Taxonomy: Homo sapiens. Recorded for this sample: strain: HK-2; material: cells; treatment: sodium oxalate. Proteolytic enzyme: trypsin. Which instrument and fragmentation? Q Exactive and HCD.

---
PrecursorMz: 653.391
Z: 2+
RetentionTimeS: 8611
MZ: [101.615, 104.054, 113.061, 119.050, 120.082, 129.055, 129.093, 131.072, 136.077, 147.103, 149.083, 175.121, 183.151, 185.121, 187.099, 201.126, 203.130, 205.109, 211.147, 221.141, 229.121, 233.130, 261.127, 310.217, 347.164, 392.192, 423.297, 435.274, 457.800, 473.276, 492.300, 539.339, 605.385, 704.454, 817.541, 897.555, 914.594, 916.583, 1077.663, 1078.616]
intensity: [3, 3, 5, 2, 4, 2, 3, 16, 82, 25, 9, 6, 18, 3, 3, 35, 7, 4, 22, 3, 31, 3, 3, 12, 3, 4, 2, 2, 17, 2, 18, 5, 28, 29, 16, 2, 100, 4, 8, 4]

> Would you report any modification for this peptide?
No.

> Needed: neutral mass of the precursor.
Using (m/z − 1.00728) × 2, the mass is 1304.767 Da.

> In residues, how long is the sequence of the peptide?
11 residues long.

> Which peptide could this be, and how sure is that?
DLYPLVLGFLR
Assignment confidence: confident

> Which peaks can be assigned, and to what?
120.082 = immonium F, 136.077 = immonium Y, 175.121 = y1, 183.151 = int. PL-CO, 201.126 = a2, 211.147 = int. PL, 229.121 = b2, 233.130 = int. YP-CO, 261.127 = int. YP, 310.217 = int. PLV, 435.274 = y3, 457.800 = y8^2, 492.300 = y4, 539.339 = y9^2, 605.385 = y5, 704.454 = y6, 817.541 = y7, 914.594 = y8, 1077.663 = y9

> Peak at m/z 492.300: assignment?
Identity of m/z 492.300: y4 - the last 4 residues (GFLR), charge 1+.